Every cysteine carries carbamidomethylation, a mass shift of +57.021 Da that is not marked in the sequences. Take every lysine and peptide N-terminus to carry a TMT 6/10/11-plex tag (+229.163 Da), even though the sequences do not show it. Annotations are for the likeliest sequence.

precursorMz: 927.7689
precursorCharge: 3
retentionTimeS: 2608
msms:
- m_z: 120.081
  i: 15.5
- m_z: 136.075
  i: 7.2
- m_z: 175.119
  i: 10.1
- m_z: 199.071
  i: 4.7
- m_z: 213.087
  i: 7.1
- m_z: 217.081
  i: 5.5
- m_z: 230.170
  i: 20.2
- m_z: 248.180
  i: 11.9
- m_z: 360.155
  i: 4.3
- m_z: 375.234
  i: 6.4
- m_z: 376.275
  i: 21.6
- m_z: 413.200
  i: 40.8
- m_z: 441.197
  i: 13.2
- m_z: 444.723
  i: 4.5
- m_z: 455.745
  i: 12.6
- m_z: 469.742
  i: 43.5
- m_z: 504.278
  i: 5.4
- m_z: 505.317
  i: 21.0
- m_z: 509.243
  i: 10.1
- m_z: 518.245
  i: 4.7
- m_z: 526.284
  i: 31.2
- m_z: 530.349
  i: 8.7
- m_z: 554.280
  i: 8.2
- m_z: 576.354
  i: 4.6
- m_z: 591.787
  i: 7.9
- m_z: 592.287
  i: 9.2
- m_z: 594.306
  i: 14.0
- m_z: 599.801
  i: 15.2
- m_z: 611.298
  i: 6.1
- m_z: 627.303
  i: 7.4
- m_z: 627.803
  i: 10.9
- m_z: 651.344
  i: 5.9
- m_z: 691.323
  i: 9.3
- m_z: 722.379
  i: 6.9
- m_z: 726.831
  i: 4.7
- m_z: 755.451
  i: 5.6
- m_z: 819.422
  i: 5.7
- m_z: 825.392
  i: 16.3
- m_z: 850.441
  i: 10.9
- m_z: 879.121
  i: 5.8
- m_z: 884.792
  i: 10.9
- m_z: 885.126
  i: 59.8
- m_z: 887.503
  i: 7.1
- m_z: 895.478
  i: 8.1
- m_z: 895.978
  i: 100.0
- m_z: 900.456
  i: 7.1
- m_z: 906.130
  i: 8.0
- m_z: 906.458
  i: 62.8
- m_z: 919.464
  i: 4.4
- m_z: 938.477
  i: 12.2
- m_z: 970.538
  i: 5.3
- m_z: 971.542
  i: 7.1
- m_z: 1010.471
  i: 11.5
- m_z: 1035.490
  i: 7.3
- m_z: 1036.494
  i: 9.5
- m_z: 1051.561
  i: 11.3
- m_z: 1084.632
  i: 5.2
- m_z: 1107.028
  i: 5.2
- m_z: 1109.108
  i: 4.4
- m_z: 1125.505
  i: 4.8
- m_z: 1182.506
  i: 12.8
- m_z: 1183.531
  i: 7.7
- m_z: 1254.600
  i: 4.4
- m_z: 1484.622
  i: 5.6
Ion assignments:
m/z 469.742: b(6)^2+
m/z 413.200: b(5)^2+
m/z 526.284: b(7)^2+
m/z 230.170: intact tag
m/z 825.392: b(5)
m/z 120.081: F immonium
m/z 599.801: b(8)^2+
m/z 938.477: b(6)
m/z 1010.471: y(9)
m/z 1051.561: b(7)
m/z 850.441: y(8)
m/z 175.119: y(1)
m/z 722.379: y(6)
m/z 375.234: y(3)
m/z 611.298: b(3)
m/z 651.344: y(5)
m/z 1484.622: y(15)
m/z 504.278: y(4)
m/z 1125.505: y(10)
Candidates:
  EHDVDILM(ox)VGGGMGN(deam)CGAAFETVR (confidence 0.98)
Modifications: oxidation on M8 and deamidation on N15
Theoretical neutral mass: 2780.2771 Da
Precursor mass error: +2.8 ppm
Intensity explained: 33%
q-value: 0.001
Species: Oceanidesulfovibrio marinus

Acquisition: Organism(s): Oceanidesulfovibrio marinus. Sample conditions: run type: fraction series; strain: CS1; material: cells. Protease for the digest: trypsin. Tandem mass spectra were obtained on Q Exactive Plus by means of HCD fragmentation.